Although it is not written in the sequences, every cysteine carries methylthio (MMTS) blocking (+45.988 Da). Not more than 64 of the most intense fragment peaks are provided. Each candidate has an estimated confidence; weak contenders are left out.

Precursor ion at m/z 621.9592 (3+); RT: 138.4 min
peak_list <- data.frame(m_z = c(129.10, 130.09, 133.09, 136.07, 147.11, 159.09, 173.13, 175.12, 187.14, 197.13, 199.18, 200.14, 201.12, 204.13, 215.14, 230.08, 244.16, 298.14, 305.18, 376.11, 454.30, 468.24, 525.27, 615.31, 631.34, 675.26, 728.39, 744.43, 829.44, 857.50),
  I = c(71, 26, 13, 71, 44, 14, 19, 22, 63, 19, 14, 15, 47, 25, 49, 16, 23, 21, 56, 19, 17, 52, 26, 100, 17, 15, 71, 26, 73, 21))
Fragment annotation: 129.10 is y1-H2O; 130.09 is y1-NH3; 136.07 is imm(Y); 147.11 is y1; 187.14 is int(LT-CO); 197.13 is int(LT-H2O); 204.13 is y2; 215.14 is int(LT); 230.08 is int(DN); 305.18 is y3; 468.24 is y4; 525.27 is int(TIFY); 615.31 is y5; 675.26 is b6-H2O; 728.39 is y6; 829.44 is y7
Hits:
  M[Oxidation]DSELTDNLTIFYTGK, probability 90%
PTMs: oxidation on M1
Calculated monoisotopic mass: 1862.8608 Da
Mass error: -2.7 ppm
Explained intensity: 73%
From protein: Sphingoid long chain base kinase 4 (LCB4, Q12246)
Measured neutral mass: 1862.856 Da
Residues whose order the peaks leave open: M1-L9

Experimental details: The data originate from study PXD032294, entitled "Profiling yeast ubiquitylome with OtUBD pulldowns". Biological source: Saccharomyces cerevisiae. Sample details: material: whole cell lysate, affinity pulldown eluate; medium: YPD; time: mid-exponential phase. The proteins had been digested by trypsin. MS/MS acquired on Q Exactive.